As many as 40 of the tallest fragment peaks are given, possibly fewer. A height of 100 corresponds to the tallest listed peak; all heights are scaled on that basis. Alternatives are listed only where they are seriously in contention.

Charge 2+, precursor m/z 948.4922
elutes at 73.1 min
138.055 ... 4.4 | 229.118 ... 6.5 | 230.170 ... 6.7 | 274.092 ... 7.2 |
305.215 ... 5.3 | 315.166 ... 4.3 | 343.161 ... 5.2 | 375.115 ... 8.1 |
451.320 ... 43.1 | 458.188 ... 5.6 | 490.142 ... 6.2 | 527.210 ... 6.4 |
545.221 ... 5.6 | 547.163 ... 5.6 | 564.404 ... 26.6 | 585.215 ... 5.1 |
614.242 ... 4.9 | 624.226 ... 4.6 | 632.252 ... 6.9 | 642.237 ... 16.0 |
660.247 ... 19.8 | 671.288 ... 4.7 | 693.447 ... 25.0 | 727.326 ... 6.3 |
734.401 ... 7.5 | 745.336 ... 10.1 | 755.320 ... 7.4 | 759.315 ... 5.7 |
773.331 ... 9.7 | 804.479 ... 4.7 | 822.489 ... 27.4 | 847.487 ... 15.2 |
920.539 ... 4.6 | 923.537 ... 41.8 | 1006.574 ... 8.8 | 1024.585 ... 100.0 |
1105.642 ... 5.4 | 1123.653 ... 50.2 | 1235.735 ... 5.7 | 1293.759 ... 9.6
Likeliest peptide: IDSDGDGLVTTEELK[TMTpro] [99%]
Modifications: a TMTpro tag on K15 | Precursor error: +0.1 ppm | Intensity explained: 80% | Neutral mass: 1894.970 Da
Ion assignments:
m/z 229.12: b2
m/z 305.22: cleaved tag
m/z 343.16: int. GDGL
m/z 375.12: int. DSDG
m/z 451.32: y1
m/z 564.40: y2
m/z 585.22: b6-H2O
m/z 632.25: a7
m/z 642.24: b7-H2O
m/z 660.25: b7
m/z 693.45: y3
m/z 745.34: a8
m/z 755.32: b8-H2O
m/z 773.33: b8
m/z 804.48: y4-H2O
m/z 822.49: y4
m/z 923.54: y5
m/z 1006.57: y6-H2O
m/z 1024.59: y6
m/z 1105.64: y7-H2O
m/z 1123.65: y7
m/z 1293.76: y9

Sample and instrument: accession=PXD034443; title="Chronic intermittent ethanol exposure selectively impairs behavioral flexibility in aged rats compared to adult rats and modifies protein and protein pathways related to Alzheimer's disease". The sample was sourced from Rattus norvegicus. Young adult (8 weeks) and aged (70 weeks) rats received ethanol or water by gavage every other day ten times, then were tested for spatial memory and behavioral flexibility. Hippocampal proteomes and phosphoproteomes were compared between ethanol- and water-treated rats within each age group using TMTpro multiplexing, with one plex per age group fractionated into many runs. Sample details: material: hippocampus; time: young adult (8 weeks old at start); tmt mix: ethanol gavage and water gavage rats; fraction: 2. Cleavage enzyme: trypsin. Acquired on Q Exactive HF.